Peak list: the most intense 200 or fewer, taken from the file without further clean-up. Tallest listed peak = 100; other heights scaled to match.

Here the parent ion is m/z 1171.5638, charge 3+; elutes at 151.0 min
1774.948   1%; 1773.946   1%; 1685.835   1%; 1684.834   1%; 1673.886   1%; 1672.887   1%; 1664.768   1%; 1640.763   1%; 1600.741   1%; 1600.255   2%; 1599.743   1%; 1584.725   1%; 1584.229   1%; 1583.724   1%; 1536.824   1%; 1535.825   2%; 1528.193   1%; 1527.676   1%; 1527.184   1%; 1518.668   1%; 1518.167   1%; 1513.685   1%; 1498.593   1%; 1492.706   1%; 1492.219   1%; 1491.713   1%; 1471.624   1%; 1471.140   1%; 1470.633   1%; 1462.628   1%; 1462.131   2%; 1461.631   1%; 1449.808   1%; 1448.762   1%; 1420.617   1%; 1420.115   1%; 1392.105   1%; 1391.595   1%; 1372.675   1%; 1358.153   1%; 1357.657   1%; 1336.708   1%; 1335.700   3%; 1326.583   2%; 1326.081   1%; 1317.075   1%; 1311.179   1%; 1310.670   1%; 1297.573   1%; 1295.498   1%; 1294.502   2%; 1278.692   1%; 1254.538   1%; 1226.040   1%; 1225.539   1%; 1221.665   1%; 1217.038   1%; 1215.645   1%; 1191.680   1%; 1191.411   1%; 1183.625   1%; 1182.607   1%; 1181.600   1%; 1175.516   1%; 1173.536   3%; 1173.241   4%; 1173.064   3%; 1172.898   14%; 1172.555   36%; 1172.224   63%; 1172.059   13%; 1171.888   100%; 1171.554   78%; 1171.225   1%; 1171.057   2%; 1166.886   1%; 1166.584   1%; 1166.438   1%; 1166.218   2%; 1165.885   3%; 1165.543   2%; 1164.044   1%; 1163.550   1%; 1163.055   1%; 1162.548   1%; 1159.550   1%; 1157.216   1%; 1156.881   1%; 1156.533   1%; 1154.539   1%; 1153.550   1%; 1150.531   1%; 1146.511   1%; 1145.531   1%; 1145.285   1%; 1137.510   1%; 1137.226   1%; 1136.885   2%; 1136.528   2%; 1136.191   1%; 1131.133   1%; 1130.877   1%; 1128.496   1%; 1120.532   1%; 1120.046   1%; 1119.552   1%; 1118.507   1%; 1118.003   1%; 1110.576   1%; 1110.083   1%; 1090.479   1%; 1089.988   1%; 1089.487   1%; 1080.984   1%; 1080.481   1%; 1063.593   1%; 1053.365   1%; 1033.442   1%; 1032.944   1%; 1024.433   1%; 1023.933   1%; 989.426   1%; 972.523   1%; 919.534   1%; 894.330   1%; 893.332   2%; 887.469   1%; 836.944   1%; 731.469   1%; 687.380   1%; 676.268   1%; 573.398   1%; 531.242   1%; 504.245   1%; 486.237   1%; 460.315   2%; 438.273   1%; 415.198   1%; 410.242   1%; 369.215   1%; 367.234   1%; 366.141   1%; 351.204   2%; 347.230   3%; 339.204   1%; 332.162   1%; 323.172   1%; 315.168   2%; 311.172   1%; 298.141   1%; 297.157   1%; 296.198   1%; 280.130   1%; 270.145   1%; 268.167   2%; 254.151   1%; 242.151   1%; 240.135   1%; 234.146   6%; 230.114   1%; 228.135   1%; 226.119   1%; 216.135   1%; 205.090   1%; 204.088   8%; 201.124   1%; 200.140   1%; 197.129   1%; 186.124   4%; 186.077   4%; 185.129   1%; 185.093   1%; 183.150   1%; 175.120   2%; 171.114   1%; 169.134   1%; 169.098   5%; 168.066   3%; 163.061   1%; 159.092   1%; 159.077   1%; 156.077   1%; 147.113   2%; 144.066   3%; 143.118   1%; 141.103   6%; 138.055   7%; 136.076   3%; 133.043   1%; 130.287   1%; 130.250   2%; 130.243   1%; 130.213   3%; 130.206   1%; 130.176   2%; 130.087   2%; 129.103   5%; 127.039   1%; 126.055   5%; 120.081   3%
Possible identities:
  (+57.02)-KESESC(+57.02)DC(+57.02)LQGFQLTHSLGGGTGSGMGTLLISK, probability 80%
  K(+57.02)ESESC(+57.02)DC(+57.02)LQGFQLTHSLGGGTGSGMGTLLISK, probability 10%
  another sequence or form, probability 10%
Same sequence; the site is what is uncertain.
Observed mass: 3511.670 Da
Matched peaks, assuming the first: y(1) +K (147.113), y(2) +S (234.146), y(3) +I (347.230), y(4) +L (460.315), y(5) +L (573.398), y(7) +GT (731.469), y(9) +GM (919.534), y(11) +GS (1063.593), y(13) +GT (1221.665), y(14) +G (1278.692), y(15) +G (1335.700), y(16) +L (1448.762), y(17) +S (1535.825), y(18) +H (1672.887), y(18) 2+ (836.944), y(19) +T (1773.946), y(19) 2+ (887.469), y(23) 2+ (1110.083), y(26) 2+ +C(+57.02)LQ (1310.670), y(29) 2+ +SC(+57.02)D (1491.713), y(31) 2+ +SE (1599.743), b(1) +(+57.02)-K (186.124), b(2) +E (315.168), b(4) +SE (531.242), b(7) +SC(+57.02)D (893.332), b(8) +C(+57.02) (1053.365), b(9) +L (1166.438), b(10) +Q (1294.502), b(11) 2+ +G (676.268), b(12) +F (1498.593), b(16) 2+ (989.426), b(17) 2+ +S (1032.944), b(18) 2+ +L (1089.487), b(19) 2+ +G (1118.003), b(20) 2+ +G (1146.511), b(22) 2+ +GT (1225.539), b(24) 2+ +GS (1297.573), b(25) 2+ +G (1326.081), b(26) 2+ +M (1391.595), b(27) 2+ +G (1420.115), b(28) 2+ +T (1470.633), b(29) 2+ +L (1527.184), b(30) 2+ +L (1583.724), y(1)-H2O (129.103), y(1)-NH3 (130.087), y(2)-H2O (216.135), b(2)-H2O (297.157), b(2)-NH3 (298.141), b(17)-H2O 2+ (1023.933), b(18)-H2O 2+ (1080.481), b(20)-H2O 2+ (1137.510), b(22)-NH3 2+ (1217.038), b(25)-H2O 2+ (1317.075), b(28)-H2O 2+ (1461.631), b(29)-H2O 2+ (1518.167), parent-H2O 3+ (1165.543), parent 3+ (1171.554), internal LGG (228.135), Imm-F (120.081), Imm-C(cam) (133.043), b(7) M+1 (894.330), b(17)-H2O 2+ M+1 (1024.433), b(17) 2+ M+1 (1033.442), b(18)-H2O 2+ M+1 (1080.984), b(18) 2+ M+1 (1089.988), y(23) 2+ M+1 (1110.576), b(19) 2+ M+1 (1118.507), parent-H2O 3+ M+1 (1165.885), parent-H2O 3+ M+2 (1166.218), parent 3+ M+1 (1171.888), parent 3+ M+2 (1172.224), parent 3+ M+3 (1172.555), b(22) 2+ M+1 (1226.040), b(10) M+1 (1295.498), y(26) 2+ M+1 (1311.179), b(25) 2+ M+1 (1326.583), y(15) M+1 (1336.708), b(26) 2+ M+1 (1392.105), b(27) 2+ M+1 (1420.617), b(28)-H2O 2+ M+1 (1462.131), b(28)-H2O 2+ M+2 (1462.628), b(28) 2+ M+1 (1471.140), y(29) 2+ M+1 (1492.219), b(29)-H2O 2+ M+1 (1518.668), b(29) 2+ M+1 (1527.676), y(17) M+1 (1536.824), b(30) 2+ M+1 (1584.229), b(30) 2+ M+2 (1584.725), y(31) 2+ M+1 (1600.255), y(18) M+1 (1673.886), y(19) M+1 (1774.948)

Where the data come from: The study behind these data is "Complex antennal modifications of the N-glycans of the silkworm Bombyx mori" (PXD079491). Source species: Bombyx mori. Silkworm proteins, HILIC-enriched and trypsin-digested in solution (or gel bands in-gel digested), run on an Ultimate 3000 nano-HPLC with PepMap precolumn and a Q Exactive HF by LC-MS/MS. Conditions of this sample: extract: HILIC glycopeptide enrichment, trypsin in-solution digest. The protein sample was treated with trypsin for digestion. Instrument and fragmentation method: Q Exactive HF, HCD.